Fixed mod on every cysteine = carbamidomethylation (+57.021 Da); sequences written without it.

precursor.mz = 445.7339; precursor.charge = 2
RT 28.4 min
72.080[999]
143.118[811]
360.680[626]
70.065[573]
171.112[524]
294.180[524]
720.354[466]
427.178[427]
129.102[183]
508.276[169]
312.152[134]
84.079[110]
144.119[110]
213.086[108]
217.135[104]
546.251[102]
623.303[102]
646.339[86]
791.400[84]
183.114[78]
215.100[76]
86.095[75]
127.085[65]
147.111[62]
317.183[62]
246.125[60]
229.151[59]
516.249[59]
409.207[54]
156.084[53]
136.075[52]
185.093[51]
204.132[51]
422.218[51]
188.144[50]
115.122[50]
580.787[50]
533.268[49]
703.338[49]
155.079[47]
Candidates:
* VAPDVDFK, 0.99
Elemental formula: C41H63N9O13
Error: -1.4 ppm
Share of listed intensity explained: 83%
Bonds covered: 7 of 7
Precursor neutral mass: 889.453 Da
Residues whose order the peaks leave open: none
Interpreted peaks: 147.11 [y(1)], 294.18 [y(2)], 409.21 [y(3)], 508.28 [y(4)], 623.30 [y(5)], 312.15 [y(5)^2], 720.35 [y(6)], 360.68 [y(6)^2], 791.40 [y(7)], 171.11 [b(2)], 129.10 [y(1)-18], 246.13 [y(4)-17^2], 703.34 [y(6)-17], 143.12 [a(2)], 185.09 [int. PD-28], 213.09 [int. PD], 215.10 [int. DV], 427.18 [int. PDVD], 70.07 [immonium P], 72.08 [immonium V], 84.08 [immonium K-17]

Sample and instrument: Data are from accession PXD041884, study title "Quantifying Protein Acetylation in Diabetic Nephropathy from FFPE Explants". The sample originates from Homo sapiens. The digesting enzyme was trypsin. Instrument: 6550 iFunnel Q-TOF LC/MS; fragmentation: CID.